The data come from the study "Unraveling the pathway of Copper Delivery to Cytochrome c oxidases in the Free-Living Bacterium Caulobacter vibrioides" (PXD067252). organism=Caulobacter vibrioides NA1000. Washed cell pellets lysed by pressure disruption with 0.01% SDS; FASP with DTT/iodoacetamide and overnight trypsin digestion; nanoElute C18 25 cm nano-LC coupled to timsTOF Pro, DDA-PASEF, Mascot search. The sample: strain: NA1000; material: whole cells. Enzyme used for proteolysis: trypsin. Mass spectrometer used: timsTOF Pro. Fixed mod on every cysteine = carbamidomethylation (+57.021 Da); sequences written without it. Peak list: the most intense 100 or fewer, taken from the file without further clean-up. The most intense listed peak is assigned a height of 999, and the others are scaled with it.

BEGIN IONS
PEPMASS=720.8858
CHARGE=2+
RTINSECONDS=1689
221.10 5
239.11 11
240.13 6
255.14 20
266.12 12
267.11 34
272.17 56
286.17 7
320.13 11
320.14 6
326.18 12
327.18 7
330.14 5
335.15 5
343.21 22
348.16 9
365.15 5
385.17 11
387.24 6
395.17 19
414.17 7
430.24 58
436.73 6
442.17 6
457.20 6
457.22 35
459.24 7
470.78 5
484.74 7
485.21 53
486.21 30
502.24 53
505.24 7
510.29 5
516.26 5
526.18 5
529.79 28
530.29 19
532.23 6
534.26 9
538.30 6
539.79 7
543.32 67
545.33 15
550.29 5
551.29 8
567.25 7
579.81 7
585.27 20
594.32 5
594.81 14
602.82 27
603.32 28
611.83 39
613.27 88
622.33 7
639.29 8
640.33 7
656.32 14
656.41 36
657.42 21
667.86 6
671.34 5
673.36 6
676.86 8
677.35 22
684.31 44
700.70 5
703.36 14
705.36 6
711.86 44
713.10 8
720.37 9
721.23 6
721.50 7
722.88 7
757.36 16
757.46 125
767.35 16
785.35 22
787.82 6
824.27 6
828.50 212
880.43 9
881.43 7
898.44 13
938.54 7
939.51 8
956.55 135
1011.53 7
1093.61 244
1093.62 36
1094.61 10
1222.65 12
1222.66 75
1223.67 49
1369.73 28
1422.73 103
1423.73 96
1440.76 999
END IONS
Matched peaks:
mz,ion
272.17,y2
343.21,y3
430.24,y4
543.32,y5
656.41,y6
757.46,y7
828.50,y8
956.55,y9
1093.61,y10
1222.65,y11
611.83,y11 2+
1369.73,y12
348.16,b3
485.21,b4
613.27,b5
684.31,b6
785.35,b7
898.44,b8
1011.53,b9
255.14,y2-NH3
326.18,y3-NH3
938.54,y9-H2O
538.30,y10-H2O 2+
602.82,y11-H2O 2+
603.32,y11-NH3 2+
330.14,b3-H2O
767.35,b7-H2O
880.43,b8-H2O
457.22,a4
656.32,a6
757.36,a7
1440.76,parent
239.11,internal EH-CO
266.12,internal HQ
267.11,internal EH
395.17,internal EHQ
657.42,y6 M+1
1094.61,y10 M+1
Proposed sequence: AFEHQATILSAPR (prob. 0.99)
Mods: none | Molecular formula: C64H101N19O19 | Precursor error: +3.4 ppm | Cleavages seen: 11 of 12 | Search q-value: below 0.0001 | Source protein: ATP-dependent dethiobiotin synthetase BioD (bioD, B8GVE1) | Position in protein: 192-204 | Order not shown by the fragments: P12-R13